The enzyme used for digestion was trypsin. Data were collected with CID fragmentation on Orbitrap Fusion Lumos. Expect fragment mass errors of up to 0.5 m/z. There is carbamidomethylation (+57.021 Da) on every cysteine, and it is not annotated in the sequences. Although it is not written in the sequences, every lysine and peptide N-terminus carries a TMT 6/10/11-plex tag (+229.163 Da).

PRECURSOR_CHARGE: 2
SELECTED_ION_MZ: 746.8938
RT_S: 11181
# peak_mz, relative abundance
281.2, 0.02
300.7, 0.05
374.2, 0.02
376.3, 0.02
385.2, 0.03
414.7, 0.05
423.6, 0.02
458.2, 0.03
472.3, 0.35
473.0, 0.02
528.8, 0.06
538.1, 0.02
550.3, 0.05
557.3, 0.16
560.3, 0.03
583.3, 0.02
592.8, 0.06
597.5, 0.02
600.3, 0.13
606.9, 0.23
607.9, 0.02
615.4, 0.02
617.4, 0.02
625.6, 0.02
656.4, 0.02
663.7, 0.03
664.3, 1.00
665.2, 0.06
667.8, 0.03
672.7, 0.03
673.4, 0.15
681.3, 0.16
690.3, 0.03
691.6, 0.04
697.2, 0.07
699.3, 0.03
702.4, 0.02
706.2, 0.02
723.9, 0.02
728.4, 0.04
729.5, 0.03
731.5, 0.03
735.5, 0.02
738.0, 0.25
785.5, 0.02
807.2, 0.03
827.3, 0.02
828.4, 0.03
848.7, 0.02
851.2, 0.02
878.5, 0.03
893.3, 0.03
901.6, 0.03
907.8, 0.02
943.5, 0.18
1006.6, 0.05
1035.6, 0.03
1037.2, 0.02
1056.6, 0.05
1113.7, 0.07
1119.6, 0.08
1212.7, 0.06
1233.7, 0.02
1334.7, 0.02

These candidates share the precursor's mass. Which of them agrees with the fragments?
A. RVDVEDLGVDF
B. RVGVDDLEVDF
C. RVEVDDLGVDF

Option A, RVDVEDLGVDF.

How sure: near certain
Assigned peaks:
m/z 281.2: y2
m/z 550.3: y5
m/z 600.3: b3
m/z 699.3: b4
m/z 828.4: b5
m/z 943.5: b6
m/z 472.3: b6^2
m/z 1056.6: b7
m/z 1113.7: b8
m/z 557.3: b8^2
m/z 1212.7: b9
m/z 606.9: b9^2
m/z 664.3: b10^2
m/z 583.3: b3-17
m/z 681.3: b4-18
m/z 738.0: precursor-18^2